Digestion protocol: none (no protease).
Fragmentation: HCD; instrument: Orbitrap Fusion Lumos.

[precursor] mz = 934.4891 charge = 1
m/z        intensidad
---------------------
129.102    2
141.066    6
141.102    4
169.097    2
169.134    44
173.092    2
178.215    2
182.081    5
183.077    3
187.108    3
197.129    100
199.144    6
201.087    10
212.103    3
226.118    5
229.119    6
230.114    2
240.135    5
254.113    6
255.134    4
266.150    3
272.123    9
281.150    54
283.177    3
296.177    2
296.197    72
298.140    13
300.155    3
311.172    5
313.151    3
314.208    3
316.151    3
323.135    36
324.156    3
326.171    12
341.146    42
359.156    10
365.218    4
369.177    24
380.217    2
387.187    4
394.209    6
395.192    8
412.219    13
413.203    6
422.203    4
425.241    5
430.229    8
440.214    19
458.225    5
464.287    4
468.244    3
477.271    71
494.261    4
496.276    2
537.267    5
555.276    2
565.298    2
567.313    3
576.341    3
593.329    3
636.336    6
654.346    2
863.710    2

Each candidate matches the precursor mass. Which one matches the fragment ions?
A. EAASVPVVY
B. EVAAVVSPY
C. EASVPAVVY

Answer A: EAASVPVVY.

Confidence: 99%
Assigned peaks:
y1 +Y 182.081
y2 +V 281.150
y3 +V 380.217
y4 +P 477.271
y5 +V 576.341
b2 +EA 201.087
b3 +A 272.123
b4 +S 359.156
b5 +V 458.225
b6 +P 555.276
b7 +V 654.346
b4-18 341.146
b5-18 440.214
b6-18 537.267
b7-18 636.336
a2 173.092
a5 430.229
internal AAS-18 212.103
internal AAS 230.114
internal VPV 296.197